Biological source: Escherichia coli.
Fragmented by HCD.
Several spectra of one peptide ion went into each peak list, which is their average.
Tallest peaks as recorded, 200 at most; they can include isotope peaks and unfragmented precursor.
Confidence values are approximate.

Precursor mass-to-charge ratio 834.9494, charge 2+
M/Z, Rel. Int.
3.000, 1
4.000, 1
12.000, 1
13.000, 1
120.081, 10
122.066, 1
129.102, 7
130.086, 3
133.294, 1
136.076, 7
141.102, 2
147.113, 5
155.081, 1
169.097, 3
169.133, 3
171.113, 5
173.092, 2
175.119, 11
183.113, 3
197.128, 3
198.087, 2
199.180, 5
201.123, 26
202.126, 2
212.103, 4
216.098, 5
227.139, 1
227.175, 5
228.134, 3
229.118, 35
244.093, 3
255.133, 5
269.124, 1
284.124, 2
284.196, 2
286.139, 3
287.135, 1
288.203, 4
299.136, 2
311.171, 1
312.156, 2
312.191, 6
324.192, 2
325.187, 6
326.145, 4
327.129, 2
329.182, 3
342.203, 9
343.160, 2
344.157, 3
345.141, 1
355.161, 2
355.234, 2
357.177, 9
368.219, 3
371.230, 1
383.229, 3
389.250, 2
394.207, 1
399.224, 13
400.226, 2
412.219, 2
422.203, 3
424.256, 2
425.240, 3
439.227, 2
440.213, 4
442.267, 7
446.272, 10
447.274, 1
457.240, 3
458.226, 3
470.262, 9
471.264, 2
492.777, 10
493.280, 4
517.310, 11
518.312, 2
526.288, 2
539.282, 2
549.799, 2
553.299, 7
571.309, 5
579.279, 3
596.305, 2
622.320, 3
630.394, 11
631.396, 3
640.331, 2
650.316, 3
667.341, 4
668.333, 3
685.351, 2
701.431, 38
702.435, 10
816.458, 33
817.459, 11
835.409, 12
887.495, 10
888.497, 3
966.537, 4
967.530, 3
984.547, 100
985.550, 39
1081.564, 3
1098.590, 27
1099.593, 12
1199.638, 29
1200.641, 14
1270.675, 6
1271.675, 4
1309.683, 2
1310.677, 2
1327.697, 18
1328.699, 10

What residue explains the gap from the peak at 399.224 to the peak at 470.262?
Gap 71.038: alanine (A), residue mass 71.037.

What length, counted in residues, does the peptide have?
Residue count: 17.

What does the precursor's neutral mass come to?
1667.884 Da [(m/z − 1.00728) × 2].

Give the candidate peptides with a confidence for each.
1. DLLGATNPAN[Deamidated]ALAGTLR, 99%

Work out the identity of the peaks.
y1	175.119
y2	288.203
y3	389.250
y4	446.272
y5	517.310
y6	630.394
y7	701.431
y8	816.458
y9	887.495
y10	984.547
y10^2	492.777
y11	1098.590
y11^2	549.799
y12	1199.638
y13	1270.675
y14	1327.697
b2	229.118
b3	342.203
b4	399.224
b5	470.262
b6	571.309
b7	685.351
y10-18	966.537
y11-17	1081.564
y14-18	1309.683
y14-17	1310.677
b3-18	324.192
b6-18	553.299
b7-18	667.341
a2	201.123
a4	371.230
a5	442.267
internal PA-28	141.102
internal AT-18	155.081
internal PA	169.097
internal LG	171.113
internal AT	173.092
internal TN-18	198.087
internal LL-28	199.180
internal NP	212.103
internal TN	216.098
internal LL	227.175
internal ATN-18	269.124
internal PAN[Deamidated]	284.124
internal LLG	284.196
internal ATN	287.135
internal GATN	344.157
internal PAN[Deamidated]A	355.161
internal LLGA	355.234
internal PAN[Deamidated]ALA	539.282
a2 isotope	202.126
b4 isotope	400.226
y4 isotope	447.274
b5 isotope	471.264
y10^2 isotope	493.280
y5 isotope	518.312
y6 isotope	631.396
b7-18 isotope	668.333
y7 isotope	702.435
y8 isotope	817.459
y9 isotope	888.497
y10-18 isotope	967.530
y10 isotope	985.550
y11 isotope	1099.593
y12 isotope	1200.641
y13 isotope	1271.675
y14 isotope	1328.699

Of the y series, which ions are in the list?
y1, y2, y3, y4, y5, y6, y7, y8, y9, y10, y11, y12, y13 and y14.

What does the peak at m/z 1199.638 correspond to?
m/z 1199.638 corresponds to y12, i.e. the last 12 residues (TNPANALAGTLR), charge 1+.

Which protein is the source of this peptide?
Nucleoside diphosphate kinase (ndk, P0A763), residues 88 to 104.

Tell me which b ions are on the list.
b2, b3, b4, b5, b6 and b7.